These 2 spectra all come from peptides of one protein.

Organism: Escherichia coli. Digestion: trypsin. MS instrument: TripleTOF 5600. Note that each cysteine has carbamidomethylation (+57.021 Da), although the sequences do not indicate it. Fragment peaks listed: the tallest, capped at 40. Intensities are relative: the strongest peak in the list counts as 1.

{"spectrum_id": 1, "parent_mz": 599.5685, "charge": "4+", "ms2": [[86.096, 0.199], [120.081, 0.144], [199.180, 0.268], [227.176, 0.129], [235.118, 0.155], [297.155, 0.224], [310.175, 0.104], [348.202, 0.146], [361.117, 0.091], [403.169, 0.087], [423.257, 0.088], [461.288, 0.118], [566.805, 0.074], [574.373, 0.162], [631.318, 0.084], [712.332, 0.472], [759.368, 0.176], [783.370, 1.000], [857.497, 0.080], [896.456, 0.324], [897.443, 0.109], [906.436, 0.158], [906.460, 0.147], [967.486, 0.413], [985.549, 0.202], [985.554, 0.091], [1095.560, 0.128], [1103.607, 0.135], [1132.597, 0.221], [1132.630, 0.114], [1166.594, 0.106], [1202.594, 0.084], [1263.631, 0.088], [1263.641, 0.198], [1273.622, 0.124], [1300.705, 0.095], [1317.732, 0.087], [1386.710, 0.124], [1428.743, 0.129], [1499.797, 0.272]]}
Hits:
1. LLPHIPADQFPAQALACELYK (0.99)
Explained peaks: Imm-L/I 86.096 | Imm-F 120.081 | a2 199.180 | b2 227.176 | int PH 235.118 | int PAQ 297.155 | y2 310.175 | int LPH 348.202 | int ACE 361.117 | y3 423.257 | b4 461.288 | b10(2+) 566.805 | b5 574.373 | int PHIPAD 631.318 | y5 712.332 | y6 783.370 | b8 857.497 | y7 896.456 | y8 967.486 | b9 985.549 | y9 1095.560 | y20-H2O(2+) 1132.597 | b10 1132.630 | y10 1166.594 | y11 1263.641 | b12 1300.705 | b13 1428.743 | b14 1499.797

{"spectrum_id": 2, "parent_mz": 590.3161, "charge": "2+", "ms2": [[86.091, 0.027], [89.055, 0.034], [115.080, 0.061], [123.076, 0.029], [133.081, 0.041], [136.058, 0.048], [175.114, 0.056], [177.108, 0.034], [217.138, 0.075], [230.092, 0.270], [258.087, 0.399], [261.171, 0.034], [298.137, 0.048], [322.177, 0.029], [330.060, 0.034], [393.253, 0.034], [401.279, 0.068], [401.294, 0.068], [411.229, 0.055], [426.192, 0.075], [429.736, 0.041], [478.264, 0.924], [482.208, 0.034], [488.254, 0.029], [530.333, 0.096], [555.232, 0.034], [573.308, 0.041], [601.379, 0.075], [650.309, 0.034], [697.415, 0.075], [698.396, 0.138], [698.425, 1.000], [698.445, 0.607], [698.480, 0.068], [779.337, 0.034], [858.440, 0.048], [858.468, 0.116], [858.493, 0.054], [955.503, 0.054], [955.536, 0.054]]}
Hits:
1. (-17.03)-QLPCPAELLR (0.99)
Explained peaks: b3 322.177 | y3 401.294 | int PAEL 411.229 | y7(2+) 429.736 | y8(2+) 478.264 | b4 482.208 | y4 530.333 | y5 601.379 | b6 650.309 | y6 698.425 | b7 779.337 | y7 858.440 | y8 955.503

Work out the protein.
Tryptophanase (tnaA, Q8XB34).

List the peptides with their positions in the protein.
LLPHIPADQFPAQALACELYK (367-387), QLPCPAELLR (410-419).

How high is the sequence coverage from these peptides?
They cover 31 of 471 residues (7%).